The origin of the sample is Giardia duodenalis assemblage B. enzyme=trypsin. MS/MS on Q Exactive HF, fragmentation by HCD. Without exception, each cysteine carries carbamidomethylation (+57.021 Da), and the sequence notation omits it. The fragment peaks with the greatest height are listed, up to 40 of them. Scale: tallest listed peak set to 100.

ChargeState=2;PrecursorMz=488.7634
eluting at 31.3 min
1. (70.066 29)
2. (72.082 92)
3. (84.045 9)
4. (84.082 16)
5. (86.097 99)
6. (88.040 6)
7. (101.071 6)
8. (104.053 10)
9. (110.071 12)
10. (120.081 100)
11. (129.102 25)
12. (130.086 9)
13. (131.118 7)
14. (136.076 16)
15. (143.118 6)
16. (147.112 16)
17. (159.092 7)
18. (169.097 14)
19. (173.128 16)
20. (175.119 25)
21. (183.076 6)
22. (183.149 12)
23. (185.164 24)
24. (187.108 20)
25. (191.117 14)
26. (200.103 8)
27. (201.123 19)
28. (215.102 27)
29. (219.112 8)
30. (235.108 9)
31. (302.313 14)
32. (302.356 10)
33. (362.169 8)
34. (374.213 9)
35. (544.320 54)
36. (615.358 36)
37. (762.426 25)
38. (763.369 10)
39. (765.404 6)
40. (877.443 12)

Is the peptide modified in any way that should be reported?
Modifications to report: none.

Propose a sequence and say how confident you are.
VDFAGLAQR
Probability correct: 0.99

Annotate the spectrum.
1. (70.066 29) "?"
2. (72.082 92) "Imm-V"
3. (84.045 9) "Imm-Q-NH3"
4. (84.082 16) "?"
5. (86.097 99) "Imm-L/I"
6. (88.040 6) "Imm-D"
7. (101.071 6) "Imm-Q"
8. (104.053 10) "?"
9. (110.071 12) "?"
10. (120.081 100) "Imm-F"
11. (129.102 25) "?"
12. (130.086 9) "?"
13. (131.118 7) "?"
14. (136.076 16) "?"
15. (143.118 6) "?"
16. (147.112 16) "?"
17. (159.092 7) "?"
18. (169.097 14) "?"
19. (173.128 16) "?"
20. (175.119 25) "y1"
21. (183.076 6) "?"
22. (183.149 12) "?"
23. (185.164 24) "?"
24. (187.108 20) "a2"
25. (191.117 14) "int. FA-CO"
26. (200.103 8) "int. AQ"
27. (201.123 19) "?"
28. (215.102 27) "b2"
29. (219.112 8) "int. FA"
30. (235.108 9) "?"
31. (302.313 14) "?"
32. (302.356 10) "?"
33. (362.169 8) "b3"
34. (374.213 9) "y3"
35. (544.320 54) "y5"
36. (615.358 36) "y6"
37. (762.426 25) "y7"
38. (763.369 10) "?"
39. (765.404 6) "?"
40. (877.443 12) "y8"

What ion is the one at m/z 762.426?
m/z 762.426: y7, the last 7 residues (FAGLAQR), charge 1+.